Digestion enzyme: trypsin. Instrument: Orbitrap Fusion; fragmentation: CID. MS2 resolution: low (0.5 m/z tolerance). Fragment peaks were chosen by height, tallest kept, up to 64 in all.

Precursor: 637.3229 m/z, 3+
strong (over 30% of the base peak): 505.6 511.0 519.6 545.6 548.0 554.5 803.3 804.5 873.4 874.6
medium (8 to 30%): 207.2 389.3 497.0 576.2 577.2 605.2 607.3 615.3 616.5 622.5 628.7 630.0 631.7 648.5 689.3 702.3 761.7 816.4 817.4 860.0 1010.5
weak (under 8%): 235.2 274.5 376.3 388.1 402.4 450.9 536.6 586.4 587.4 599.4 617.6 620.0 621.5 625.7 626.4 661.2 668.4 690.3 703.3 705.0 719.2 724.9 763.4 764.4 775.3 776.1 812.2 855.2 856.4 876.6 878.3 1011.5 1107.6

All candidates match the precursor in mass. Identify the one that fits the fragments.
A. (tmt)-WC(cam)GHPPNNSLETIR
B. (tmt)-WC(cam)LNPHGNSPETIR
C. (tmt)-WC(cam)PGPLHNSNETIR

Option B. Ion types: b and y; matched: 5 for A, 18 for B and 5 for C.

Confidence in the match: very strong, 99%
Ion assignments:
| m/z | ion |
|---|---|
| 388.1 | a(1) |
| 389.3 | y(3) |
| 505.6 | y(9)²⁺ |
| 519.6 | b(6)²⁺ |
| 548.0 | b(7)²⁺ |
| 554.5 | y(10)²⁺ |
| 576.2 | b(2) |
| 605.2 | b(8)²⁺ |
| 615.3 | y(5) |
| 631.7 | prec-H2O³⁺ |
| 648.5 | b(9)²⁺ |
| 689.3 | b(3) |
| 690.3 | b(3) M+1 |
| 702.3 | y(6) |
| 761.7 | b(11)²⁺ |
| 803.3 | b(4) |
| 804.5 | b(4) M+1 |
| 816.4 | y(7) |
| 817.4 | y(7) M+1 |
| 873.4 | y(8) |
| 874.6 | y(8) M+1 |
| 1010.5 | y(9) |
| 1011.5 | y(9) M+1 |
| 1107.6 | y(10) |